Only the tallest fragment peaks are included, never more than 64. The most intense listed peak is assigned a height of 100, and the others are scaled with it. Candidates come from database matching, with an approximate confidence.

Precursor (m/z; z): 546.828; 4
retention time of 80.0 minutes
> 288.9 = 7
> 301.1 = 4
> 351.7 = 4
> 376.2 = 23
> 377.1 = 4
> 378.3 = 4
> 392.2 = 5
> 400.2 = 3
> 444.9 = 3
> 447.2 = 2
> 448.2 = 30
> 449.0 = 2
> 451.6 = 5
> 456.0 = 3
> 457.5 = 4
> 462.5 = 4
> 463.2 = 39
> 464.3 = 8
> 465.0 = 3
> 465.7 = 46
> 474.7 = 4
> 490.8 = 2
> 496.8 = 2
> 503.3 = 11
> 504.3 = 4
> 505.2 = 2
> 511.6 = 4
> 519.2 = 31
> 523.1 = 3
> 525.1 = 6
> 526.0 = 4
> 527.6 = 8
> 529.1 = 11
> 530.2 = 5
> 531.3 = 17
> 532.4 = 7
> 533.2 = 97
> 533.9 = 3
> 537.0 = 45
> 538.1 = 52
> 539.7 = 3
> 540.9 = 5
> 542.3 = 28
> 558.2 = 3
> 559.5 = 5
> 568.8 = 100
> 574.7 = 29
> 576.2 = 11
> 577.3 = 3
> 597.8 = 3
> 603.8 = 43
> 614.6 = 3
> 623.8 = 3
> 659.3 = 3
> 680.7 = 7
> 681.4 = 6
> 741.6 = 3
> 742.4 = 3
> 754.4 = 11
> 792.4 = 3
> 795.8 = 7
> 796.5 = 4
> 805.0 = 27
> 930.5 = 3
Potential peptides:
1. [TMT6plex]-GAGALLQHGLVNFTLSK[TMT6plex] 98%
Mods: a TMT 6/10/11-plex tag on the N-terminus and a TMT 6/10/11-plex tag on K17; Formula: C94[13C]8H168N24[15N]2O26; Calculated mass: 2183.2832 Da; Intensity explained: 26%; Cleavages seen: 5 of 16; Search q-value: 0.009; From protein: Serine--tRNA ligase, mitochondrial (Sars2, Q9JJL8); Protein positions: 233-249; Taxon: Mus musculus; Residues the ladder does not order: G1-L10, V11-F13
Assigned peaks: y1 376.2 | y1 isotope 377.1 | y2 463.2 | y2 isotope 464.3 | y7++ 519.2 | prec-H2O++++ 542.3 | b10++ 574.7 | y3 576.2 | y3 isotope 577.3 | b13++ 754.4 | b14++ 805.0

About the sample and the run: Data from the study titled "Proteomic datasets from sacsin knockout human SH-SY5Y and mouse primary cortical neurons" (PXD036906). organism=Mus musculus. The digest was prepared with trypsin. Fragment ions were generated by CID. Low-resolution MS/MS; allow 0.5 m/z on fragment masses.